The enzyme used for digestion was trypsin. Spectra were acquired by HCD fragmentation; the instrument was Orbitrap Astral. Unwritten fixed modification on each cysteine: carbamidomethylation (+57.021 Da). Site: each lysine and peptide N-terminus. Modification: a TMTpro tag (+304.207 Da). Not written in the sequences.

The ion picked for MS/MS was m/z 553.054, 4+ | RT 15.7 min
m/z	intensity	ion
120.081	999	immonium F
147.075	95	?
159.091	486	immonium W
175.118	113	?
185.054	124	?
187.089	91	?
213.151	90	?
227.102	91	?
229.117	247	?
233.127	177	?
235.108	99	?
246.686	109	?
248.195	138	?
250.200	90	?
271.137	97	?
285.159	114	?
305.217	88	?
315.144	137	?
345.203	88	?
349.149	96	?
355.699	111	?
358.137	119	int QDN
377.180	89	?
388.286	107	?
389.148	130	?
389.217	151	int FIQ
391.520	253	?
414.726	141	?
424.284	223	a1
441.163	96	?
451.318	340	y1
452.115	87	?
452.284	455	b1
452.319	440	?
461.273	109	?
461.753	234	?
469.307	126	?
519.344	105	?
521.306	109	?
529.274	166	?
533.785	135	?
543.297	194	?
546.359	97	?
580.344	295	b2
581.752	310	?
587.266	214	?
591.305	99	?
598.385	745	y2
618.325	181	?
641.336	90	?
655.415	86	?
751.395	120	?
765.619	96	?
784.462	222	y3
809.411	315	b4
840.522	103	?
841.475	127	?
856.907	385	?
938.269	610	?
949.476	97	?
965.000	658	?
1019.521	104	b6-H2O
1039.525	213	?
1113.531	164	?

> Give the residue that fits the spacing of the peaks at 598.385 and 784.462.
A gap of 186.077 fits tryptophan (W), residue mass 186.079.

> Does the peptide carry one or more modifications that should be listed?
None.

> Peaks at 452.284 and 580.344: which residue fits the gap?
Gap: 128.060 | Match: glutamine (Q) | Residue mass: 128.059

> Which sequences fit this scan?
FQDNLDFIQWFK (confidence 99%)

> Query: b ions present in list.
b1, b2 and b4.